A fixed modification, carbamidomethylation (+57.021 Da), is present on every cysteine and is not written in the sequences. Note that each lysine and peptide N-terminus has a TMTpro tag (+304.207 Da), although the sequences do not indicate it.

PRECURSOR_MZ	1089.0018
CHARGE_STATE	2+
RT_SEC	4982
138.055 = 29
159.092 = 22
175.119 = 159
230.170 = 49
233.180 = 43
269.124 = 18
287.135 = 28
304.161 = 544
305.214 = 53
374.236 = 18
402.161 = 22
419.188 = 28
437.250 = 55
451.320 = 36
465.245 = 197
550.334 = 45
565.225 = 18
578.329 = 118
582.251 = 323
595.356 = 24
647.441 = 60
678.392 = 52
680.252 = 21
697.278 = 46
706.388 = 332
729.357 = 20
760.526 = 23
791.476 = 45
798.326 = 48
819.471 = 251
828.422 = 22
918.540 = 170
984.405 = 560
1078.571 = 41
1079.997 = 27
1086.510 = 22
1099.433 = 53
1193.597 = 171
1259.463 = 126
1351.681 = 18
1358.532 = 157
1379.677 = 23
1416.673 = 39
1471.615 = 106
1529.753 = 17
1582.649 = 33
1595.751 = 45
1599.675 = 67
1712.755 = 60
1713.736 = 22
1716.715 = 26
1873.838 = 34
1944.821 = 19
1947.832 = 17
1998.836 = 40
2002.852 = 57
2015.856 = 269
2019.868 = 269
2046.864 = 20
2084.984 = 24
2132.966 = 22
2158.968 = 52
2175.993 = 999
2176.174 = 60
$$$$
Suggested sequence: CLQIVCDWTDYDER [0.99]
Modified residues: only the fixed ones
Chemical formula: C87[13C]7H142N22[15N]2O31S2
Share of listed intensity explained: 64%
Cleavages seen: 13 of 13
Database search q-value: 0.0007
Specificity: one end was not made by the enzyme
Peak assignments: 159.092: W immonium; 175.119: y1; 287.135: y2-NH3; 304.161: y2; 305.214: whole tag; 402.161: y3-NH3; 419.188: y3; 437.250: a1; 465.245: b1; 550.334: a2; 565.225: y4-NH3; 578.329: b2; 582.251: y4; 678.392: a3; 680.252: y5-NH3; 697.278: y5; 706.388: b3; 791.476: a4; 798.326: y6; 819.471: b4; 918.540: b5; 984.405: y7; 1078.571: b6; 1079.997: precursor-H2O++; 1099.433: y8; 1193.597: b7; 1259.463: y9; 1351.681: a8; 1358.532: y10; 1379.677: b8; 1471.615: y11; 1582.649: y12-NH3; 1595.751: b10; 1599.675: y12; 1712.755: y13; 1873.838: b12

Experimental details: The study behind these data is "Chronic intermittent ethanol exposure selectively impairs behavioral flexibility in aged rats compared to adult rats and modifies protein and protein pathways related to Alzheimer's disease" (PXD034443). Sample: Rattus norvegicus. Conditions of this sample: material: hippocampus; time: aged (70 weeks old at start); tmt mix: ethanol gavage and water gavage rats; fraction: 21. The enzyme used for digestion was trypsin. Data were collected on Q Exactive HF.